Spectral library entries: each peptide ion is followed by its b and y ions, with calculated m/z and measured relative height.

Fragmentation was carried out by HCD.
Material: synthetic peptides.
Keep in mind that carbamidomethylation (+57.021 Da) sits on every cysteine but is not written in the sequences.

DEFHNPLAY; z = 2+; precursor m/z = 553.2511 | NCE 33
182.081	877	y1
245.077	55	b2
253.118	330	y2
322.127	58	b5++
370.654	44	b6++
427.196	12	b7++
462.714	8	b8++
463.255	22	y4
529.204	246	b4
643.247	999	b5
740.300	302	b6
853.384	252	b7
924.421	116	b8

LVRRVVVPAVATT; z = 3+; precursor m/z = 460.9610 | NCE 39
120.066	332	y1
213.160	8	b2
221.113	121	y2
263.185	59	b4++
312.719	23	b5++
362.253	78	b6++
369.261	17	b3
411.787	210	b7++
460.314	280	b8++
495.832	999	b9++
525.362	9	b4
545.366	363	b10++
580.885	110	b11++
624.430	4	b5
631.409	4	b12++
723.499	10	b6
822.567	18	b7
919.620	9	b8
990.657	58	b9
1089.725	7	b10

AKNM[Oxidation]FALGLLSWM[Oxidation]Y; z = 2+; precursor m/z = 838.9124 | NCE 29
182.081	30	y1
200.139	59	b2
314.182	18	b3
329.117	999	y2
425.218	6	b8++
461.218	44	b4
481.760	28	b9++
515.196	305	y3
581.818	42	b11++
602.228	175	y4
608.286	81	b5
674.858	34	b12++
679.323	118	b6
715.312	121	y5
748.375	42	b13++
792.407	200	b7
803.394	6	y13++
828.396	23	y6
849.429	62	b8
885.417	86	y7
962.513	194	b9
998.502	63	y8
1069.539	23	y9
1075.597	254	b10
1162.629	164	b11
1216.607	6	y10
1348.708	93	b12
1495.744	8	b13